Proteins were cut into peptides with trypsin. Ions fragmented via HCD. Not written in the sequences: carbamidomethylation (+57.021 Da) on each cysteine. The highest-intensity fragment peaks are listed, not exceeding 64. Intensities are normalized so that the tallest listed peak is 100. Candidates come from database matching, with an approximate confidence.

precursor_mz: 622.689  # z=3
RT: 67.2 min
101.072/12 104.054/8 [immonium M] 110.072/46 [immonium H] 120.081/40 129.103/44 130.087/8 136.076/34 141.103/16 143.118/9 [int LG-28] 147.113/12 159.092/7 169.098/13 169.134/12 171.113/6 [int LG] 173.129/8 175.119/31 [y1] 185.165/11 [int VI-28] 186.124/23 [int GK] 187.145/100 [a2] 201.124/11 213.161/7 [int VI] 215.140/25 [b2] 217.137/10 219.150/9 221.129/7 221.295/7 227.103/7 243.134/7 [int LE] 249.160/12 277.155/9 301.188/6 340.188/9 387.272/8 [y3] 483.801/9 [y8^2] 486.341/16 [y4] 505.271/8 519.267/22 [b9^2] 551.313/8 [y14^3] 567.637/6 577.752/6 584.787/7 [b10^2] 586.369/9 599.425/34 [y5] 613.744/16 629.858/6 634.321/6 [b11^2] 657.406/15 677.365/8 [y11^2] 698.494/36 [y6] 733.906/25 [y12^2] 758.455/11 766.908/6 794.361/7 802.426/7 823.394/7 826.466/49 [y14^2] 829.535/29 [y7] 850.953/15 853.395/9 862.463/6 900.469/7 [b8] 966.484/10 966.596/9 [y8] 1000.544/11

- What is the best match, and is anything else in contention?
  TLGKLEEEHMVIVIVR - 99%